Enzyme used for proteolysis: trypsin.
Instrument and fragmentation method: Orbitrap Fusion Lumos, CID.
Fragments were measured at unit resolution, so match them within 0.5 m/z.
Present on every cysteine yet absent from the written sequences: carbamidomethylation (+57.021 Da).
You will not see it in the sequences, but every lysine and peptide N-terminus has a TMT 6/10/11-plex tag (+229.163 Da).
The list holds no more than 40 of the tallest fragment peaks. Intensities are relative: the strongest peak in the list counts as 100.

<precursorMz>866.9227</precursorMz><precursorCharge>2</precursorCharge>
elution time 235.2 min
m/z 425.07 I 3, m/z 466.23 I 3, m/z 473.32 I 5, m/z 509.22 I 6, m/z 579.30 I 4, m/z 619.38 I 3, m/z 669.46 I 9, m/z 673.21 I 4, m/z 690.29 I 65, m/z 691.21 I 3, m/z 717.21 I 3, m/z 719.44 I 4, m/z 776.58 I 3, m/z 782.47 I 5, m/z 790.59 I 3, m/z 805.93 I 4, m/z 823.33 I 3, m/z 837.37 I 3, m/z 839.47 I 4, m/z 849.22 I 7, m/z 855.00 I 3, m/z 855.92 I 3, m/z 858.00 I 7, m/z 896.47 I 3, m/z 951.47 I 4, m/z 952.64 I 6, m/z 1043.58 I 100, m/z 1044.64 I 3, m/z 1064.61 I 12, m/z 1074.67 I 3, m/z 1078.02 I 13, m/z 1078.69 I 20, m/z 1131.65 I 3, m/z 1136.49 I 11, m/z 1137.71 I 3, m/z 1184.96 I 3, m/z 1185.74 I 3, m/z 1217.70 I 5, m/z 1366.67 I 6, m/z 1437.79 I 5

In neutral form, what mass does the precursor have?
1731.831 Da = 2 × (m/z − 1.00728).

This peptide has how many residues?
It has 13 residues.

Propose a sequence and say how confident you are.
LFEYGGFPPEANY (prob. 0.99)

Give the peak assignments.
y6 690.29; y7 837.37; y9 951.47; b3 619.38; b4 782.47; b5 839.47; b6 896.47; b7 1043.58; b10 1366.67; b11 1437.79; b2-NH3 473.32; precursor-H2O 2+ 858.00; y6 isotope 691.21; b7 isotope 1044.64

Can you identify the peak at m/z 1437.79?
The annotation at m/z 1437.79 is b11, which stands for the first 11 residues (LFEYGGFPPEA), charge 1+.

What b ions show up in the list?
b3, b4, b5, b6, b7, b10 and b11.

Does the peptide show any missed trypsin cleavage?
Zero missed sites.

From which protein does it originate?
Serine/threonine-protein phosphatase PP1-beta catalytic subunit (Ppp1cb, P62142), residues 74 to 86 (not unique: other genes encoding it, 2).